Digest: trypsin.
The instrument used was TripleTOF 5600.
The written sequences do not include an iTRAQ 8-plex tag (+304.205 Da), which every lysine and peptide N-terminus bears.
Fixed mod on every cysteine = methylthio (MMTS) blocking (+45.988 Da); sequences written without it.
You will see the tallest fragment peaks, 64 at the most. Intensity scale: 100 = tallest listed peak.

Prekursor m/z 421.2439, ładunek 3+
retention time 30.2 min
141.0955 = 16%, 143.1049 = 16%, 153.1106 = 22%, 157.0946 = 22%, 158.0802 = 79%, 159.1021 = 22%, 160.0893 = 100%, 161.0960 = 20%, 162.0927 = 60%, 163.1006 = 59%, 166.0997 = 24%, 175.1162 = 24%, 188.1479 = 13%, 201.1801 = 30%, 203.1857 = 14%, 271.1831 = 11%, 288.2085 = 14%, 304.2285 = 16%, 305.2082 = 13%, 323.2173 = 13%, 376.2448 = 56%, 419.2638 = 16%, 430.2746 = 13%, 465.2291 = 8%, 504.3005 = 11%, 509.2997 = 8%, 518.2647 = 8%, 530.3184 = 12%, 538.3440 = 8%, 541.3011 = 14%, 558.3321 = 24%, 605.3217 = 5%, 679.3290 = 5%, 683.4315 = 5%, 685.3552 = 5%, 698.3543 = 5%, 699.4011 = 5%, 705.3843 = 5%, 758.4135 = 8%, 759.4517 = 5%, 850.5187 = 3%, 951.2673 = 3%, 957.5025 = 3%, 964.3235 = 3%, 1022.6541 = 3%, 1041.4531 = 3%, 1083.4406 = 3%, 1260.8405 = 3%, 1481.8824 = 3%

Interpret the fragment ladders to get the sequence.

Since the precursor at m/z 421.2439 has charge 3+, its neutral mass is 1260.710 Da.

y series from the C-terminal end, starting value H2O + H+ (19.018):
y1 175.1162: +156.0984 = R
y2 288.2085: +113.0923 = L/I
y4 430.2746: +142.0661 = a gap consistent with A + A
y5 558.3321: +128.0575 = Q
y7 758.4135: +200.0814 = tentatively A + E, order unknown
From the final y ion to the whole peptide (MH+): 503.30 = tentatively A + Q, after taking off the terminal +304.21, order unknown

Series: b; read from: N-terminus; start: a proton (1.007):
b1 376.2448: +375.2375 = A with the terminal +304.21
b2 504.3005: +128.0557 = Q

Putting the steps together: AQ<200.0814>Q<142.0661>LR. This is not a full sequence. Any L could be I.

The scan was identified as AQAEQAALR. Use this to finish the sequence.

- AE: calculated 200.080, observed 200.0814
- AA: calculated 142.074, observed 142.0661
The peptide's calculated mass is 1260.709 Da.

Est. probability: 99%
Peak assignments: {"175.12": "y1", "288.21": "y2", "305.21": "tag ion", "376.24": "b1", "430.27": "y4", "504.30": "b2", "541.30": "y5-NH3", "558.33": "y5", "758.41": "y7", "957.50": "b7-NH3"}